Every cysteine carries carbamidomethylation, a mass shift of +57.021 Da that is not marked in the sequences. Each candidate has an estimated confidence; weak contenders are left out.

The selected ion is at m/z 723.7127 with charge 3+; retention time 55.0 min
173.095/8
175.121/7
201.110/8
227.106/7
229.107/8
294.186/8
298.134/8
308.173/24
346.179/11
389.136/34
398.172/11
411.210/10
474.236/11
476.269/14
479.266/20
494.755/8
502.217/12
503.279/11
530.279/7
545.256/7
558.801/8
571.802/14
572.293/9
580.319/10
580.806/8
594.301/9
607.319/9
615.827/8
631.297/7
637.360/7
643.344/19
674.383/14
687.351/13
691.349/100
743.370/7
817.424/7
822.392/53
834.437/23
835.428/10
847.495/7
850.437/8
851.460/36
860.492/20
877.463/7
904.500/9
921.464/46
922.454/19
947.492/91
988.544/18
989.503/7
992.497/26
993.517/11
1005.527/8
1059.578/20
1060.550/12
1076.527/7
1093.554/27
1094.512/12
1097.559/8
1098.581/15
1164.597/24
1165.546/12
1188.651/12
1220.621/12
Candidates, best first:
1) IGHPAPNFK[+43.0058]ATAVMPDGQFK [0.90]
Modified residues: carbamylation on K9; Chemical formula: C98H149N27O27S; Monoisotopic mass: 2168.0837 Da; Precursor mass error: +15.0 ppm; Matched intensity: 47%; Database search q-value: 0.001; Protein's organism: Homo sapiens; Order not shown by the fragments: I1-H3, P4-A5, P6-F8, G17-Q18, F19-K20
Interpreted peaks: 173.095 -> int. AT | 294.186 -> y2 | 308.173 -> b3 | 346.179 -> y6(2+) | 398.172 -> int. PDGQ | 476.269 -> b5 | 479.266 -> y4 | 494.755 -> b9-17(2+) | 503.279 -> b9(2+) | 530.279 -> b10-17(2+) | 580.319 -> b11-18(2+) | 580.806 -> b11-17(2+) | 594.301 -> y5 | 615.827 -> b12-18(2+) | 674.383 -> b13(2+) | 691.349 -> y6 | 817.424 -> b8-17 | 822.392 -> y7 | 834.437 -> b8 | 921.464 -> y8 | 992.497 -> y9 | 1005.527 -> b9 | 1076.527 -> y10-17 | 1093.554 -> y10 | 1164.597 -> y11

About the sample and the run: This sample is of Homo sapiens origin. Conditions of this sample: strain: HK-2; material: cells. Digestion protease: trypsin. Run on Q Exactive, fragmented with HCD.